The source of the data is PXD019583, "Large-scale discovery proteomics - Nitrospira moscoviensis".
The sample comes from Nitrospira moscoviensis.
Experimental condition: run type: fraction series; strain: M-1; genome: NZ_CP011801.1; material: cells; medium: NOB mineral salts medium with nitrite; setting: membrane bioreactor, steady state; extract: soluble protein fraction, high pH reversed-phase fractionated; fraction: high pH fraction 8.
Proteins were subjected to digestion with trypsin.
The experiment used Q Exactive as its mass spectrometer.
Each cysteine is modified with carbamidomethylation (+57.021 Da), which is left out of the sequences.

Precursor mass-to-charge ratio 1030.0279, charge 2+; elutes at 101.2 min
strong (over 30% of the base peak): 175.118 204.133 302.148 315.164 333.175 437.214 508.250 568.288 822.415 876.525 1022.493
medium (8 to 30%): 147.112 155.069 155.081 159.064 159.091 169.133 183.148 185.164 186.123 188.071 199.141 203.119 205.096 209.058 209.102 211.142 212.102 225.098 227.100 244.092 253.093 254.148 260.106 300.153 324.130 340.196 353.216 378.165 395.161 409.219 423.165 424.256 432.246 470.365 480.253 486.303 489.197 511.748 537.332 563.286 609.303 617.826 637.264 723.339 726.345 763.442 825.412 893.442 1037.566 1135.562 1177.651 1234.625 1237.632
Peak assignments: {"147.112": "y1 +K", "204.133": "y2 +G", "333.175": "y3 +E", "432.246": "y4 +V", "563.286": "y5 +M", "726.345": "y6 +Y", "825.412": "y7 +V", "1037.566": "y9 +LV", "1237.632": "y11 +AE", "300.153": "b3 +IAD", "437.214": "b4 +H", "508.250": "b5 +A", "609.303": "b6 +T", "723.339": "b7 +N", "822.415": "b8 +V", "893.442": "b9 +A", "1022.493": "b10 +E", "511.748": "b10(2+)", "1135.562": "b11 +L", "568.288": "b11(2+)", "1234.625": "b12 +V", "617.826": "b12(2+)", "186.123": "y2-H2O", "315.164": "y3-H2O", "409.219": "a4", "480.253": "a5", "199.141": "int VV", "209.102": "int HA", "225.098": "int DH-CO", "253.093": "int DH", "324.130": "int ADH"}
Proposed sequence: IADHATNVAELVVYMVEGK
Confidence: 0.99
Runners-up: n/a
Modifications: none
Source protein: Phosphate-specific transport system accessory protein PhoU (phoU, A0A0K2GJG8)
Location: 193-211
Neutral mass: 2058.041 Da